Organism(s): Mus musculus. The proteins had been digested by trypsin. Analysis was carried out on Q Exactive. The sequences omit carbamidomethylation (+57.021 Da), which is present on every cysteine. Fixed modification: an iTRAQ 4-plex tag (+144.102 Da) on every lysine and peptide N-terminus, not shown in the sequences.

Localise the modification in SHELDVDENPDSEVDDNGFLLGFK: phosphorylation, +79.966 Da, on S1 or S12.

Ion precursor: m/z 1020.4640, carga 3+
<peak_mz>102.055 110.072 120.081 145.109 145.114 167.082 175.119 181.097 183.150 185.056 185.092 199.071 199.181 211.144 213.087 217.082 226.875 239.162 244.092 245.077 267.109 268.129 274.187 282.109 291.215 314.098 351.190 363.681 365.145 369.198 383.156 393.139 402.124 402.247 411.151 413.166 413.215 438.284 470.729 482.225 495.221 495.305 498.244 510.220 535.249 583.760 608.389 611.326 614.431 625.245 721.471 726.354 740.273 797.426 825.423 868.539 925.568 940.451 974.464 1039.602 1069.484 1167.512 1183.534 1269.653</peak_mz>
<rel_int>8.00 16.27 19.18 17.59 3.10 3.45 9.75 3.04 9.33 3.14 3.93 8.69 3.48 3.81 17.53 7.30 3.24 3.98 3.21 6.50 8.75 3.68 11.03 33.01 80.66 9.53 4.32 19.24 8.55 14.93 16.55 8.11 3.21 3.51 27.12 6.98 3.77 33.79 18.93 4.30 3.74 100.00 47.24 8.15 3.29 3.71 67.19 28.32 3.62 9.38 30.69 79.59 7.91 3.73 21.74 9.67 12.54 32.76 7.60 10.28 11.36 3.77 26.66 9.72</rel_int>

S12 accounts for b3+ at 498.244, b5+ at 726.354 and b7+ at 940.451, which S1 cannot do. The modification is placed on S12, which gives SHELDVDENPDS[+79.9663]EVDDNGFLLGFK.

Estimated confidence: 0.99
Assigned peaks:
ion	m/z
y1+	291.215
y2+	438.284
y3+	495.305
y4+	608.389
y5+	721.471
y6+	868.539
y7+	925.568
y8+	1039.602
y10+	1269.653
y19++	1167.512
b2+	369.198
b3+	498.244
b4+	611.326
b5+	726.354
b5++	363.681
b6+	825.423
b6++	413.215
b7+	940.451
b7++	470.729
b8+	1069.484
b8++	535.249
b9+	1183.534
y1-NH3+	274.187
b2-H2O+	351.190
b9-NH3++	583.760
a6+	797.426
int. PD-CO	185.092
int. PD	213.087
int. DE-CO	217.082
int. EN	244.092
int. DE	245.077
int. HE	267.109
int. DDNG	402.124
int. HELD	495.221
immonium E	102.055
immonium H	110.072
immonium F	120.081
intact tag	145.109